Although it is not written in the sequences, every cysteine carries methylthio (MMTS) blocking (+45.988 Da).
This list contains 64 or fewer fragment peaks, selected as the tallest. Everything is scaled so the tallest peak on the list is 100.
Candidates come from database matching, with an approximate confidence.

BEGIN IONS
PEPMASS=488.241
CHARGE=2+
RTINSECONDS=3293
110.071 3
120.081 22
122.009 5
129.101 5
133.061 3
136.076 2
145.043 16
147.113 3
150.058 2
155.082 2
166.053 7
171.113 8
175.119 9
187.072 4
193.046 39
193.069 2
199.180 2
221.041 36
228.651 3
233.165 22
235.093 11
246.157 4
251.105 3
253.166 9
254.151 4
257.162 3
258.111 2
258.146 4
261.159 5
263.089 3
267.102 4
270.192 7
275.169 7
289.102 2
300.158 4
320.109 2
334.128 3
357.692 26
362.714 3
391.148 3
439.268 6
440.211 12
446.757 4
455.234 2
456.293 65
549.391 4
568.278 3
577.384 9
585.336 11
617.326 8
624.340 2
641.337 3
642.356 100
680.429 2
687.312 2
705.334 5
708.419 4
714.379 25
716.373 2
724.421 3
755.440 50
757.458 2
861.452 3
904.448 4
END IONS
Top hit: ACLGEPLAR, 0.99
Modified residues: only the fixed ones
Chemical formula: C40H70N12O12S2
Monoisotopic mass: 974.4678 Da
Cleavages seen: 6 of 8
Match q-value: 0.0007
Neutral mass: 974.467 Da
Order taken from the database: A1-C2, P6-L7
Peak assignments:
175.119  y(1)
246.157  y(2)
456.293  y(4)
228.651  y(4)^2
585.336  y(5)
642.356  y(6)
755.440  y(7)
221.041  b(2)
334.128  b(3)
391.148  b(4)
439.268  y(4)-NH3
193.046  a(2)
171.113  internal-LG
187.072  internal-GE
235.093  internal-CL-CO
263.089  internal-CL
300.158  internal-LGE
320.109  internal-CLG

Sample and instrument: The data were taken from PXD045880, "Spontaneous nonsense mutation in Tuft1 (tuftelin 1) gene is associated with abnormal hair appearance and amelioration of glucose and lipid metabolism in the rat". Source species: Rattus norvegicus. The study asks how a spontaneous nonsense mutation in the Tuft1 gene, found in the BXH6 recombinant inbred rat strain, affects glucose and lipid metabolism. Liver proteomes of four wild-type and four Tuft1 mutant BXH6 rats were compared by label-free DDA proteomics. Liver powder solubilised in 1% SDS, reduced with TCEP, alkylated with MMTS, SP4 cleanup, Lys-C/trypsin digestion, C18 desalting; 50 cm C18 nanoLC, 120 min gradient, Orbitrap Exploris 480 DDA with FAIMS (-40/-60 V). Experimental condition: strain: BXH6 recombinant inbred; material: liver; genotype: Tuft1 nonsense mutant. Protease used: trypsin. Peptides were fragmented with HCD and the spectra were recorded on Orbitrap Exploris 480.